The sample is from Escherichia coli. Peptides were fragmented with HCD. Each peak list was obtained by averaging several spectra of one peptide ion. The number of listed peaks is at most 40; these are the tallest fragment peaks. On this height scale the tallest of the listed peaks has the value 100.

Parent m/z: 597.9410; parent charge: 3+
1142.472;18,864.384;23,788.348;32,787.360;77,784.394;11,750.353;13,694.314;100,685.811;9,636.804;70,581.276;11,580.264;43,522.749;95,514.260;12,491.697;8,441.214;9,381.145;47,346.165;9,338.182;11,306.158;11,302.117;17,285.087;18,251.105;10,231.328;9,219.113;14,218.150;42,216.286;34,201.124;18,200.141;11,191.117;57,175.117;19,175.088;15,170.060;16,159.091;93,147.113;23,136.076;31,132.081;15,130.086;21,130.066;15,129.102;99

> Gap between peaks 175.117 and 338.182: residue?
The spacing comes out at 163.065. That corresponds to tyrosine (Y), residue mass 163.063.

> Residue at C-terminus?
Arginine, R.

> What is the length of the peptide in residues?
14 amino acid residues.

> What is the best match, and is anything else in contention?
AFWDIDYNSGERYR
Confidence in the match: very high

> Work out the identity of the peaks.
[(175.117, "y1"), (338.182, "y2"), (441.214, "y7++"), (522.749, "y8++"), (580.264, "y9++"), (636.804, "y10++"), (694.314, "y11++"), (787.360, "y12++"), (219.113, "b2"), (750.353, "y6-NH3"), (864.384, "y7-NH3"), (1142.472, "y9-NH3"), (685.811, "y11-NH3++"), (191.117, "a2"), (302.117, "int. WD"), (136.076, "Imm-Y"), (159.091, "Imm-W")]

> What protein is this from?
Translocation and assembly module subunit TamA (tamA, P0ADE4), residues 177 to 190.

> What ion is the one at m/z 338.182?
Peak at m/z 338.182, assigned y2: the last 2 residues (YR), charge 1+.